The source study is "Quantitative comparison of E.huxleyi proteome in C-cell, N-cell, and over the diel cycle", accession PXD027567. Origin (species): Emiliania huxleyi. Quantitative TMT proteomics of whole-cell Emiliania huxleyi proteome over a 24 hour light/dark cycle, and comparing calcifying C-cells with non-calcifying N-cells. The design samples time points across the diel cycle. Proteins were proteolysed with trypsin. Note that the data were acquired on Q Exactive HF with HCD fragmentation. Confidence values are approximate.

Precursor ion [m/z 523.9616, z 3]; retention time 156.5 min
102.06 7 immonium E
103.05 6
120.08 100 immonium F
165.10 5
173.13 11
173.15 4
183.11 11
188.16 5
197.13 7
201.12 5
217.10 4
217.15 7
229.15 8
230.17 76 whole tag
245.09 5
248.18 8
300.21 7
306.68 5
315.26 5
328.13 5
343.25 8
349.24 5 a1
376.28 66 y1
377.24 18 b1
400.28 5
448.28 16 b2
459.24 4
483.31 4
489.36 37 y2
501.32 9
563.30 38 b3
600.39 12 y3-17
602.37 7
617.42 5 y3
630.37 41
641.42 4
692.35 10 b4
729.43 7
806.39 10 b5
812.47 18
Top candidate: [TMT6plex]-FADENFQLK[TMT6plex]
Conf.: secure, 99%
Other possibilities: none in contention
Precursor error: +1.6 ppm; Cleavages seen: 8 of 8; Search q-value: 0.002; Stretches of unproven order: none